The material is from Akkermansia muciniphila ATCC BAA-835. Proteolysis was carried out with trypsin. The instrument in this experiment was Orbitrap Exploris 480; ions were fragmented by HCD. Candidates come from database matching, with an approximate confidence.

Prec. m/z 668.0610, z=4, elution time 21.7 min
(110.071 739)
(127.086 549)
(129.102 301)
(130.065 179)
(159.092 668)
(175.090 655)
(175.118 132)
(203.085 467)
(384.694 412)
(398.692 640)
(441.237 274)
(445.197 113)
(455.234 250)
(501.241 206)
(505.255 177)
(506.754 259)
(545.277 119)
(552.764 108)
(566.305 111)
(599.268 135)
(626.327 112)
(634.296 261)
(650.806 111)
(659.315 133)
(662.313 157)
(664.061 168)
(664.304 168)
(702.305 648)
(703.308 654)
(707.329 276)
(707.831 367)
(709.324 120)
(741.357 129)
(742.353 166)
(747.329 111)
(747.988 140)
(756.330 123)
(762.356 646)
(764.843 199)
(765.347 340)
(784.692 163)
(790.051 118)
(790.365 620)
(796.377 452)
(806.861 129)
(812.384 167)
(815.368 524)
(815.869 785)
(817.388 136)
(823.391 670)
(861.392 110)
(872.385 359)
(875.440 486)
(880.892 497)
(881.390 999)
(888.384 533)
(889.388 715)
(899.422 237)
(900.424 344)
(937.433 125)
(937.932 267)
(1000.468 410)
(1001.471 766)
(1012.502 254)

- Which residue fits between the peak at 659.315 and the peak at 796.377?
  The gap amounts to 137.062; the matching residue is histidine (H) at residue mass 137.059.

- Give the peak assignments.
  imm H (110.071); a2 (175.090); y1 (175.118); b2 (203.085); b7^2 (398.692); b8^2 (455.234); y4 (505.255); y8^2 (506.754); b5 (545.277); y5 (634.296); b6 (659.315); y12^2 (707.329); y12^2 M+1 (707.831); y19^3 (747.329); b14-NH3^2 (756.330); y6 (762.356); b14^2 (764.843); b14^2 M+1 (765.347); b7 (796.377); y14-NH3^2 (806.861); y14^2 (815.368); y14^2 M+1 (815.869); y7 (875.440); y15^2 (880.892); y15^2 M+1 (881.390); b16-NH3^2 (889.388); y16^2 (937.433); y16^2 M+1 (937.932); y8 (1012.502)

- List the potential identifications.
  AMVKDNHLMTDGNTEHLQECINR
Assignment confidence: 99%
Looks chimeric with: RGEETEWITSADDHNIK, charge 3, m/z 667.65; its peaks: y5 (626.327); b6 (702.305); y6 (741.357); y7 (812.384); b7 (888.384); y8 (899.422); y9 (1000.468); b8 (1001.471)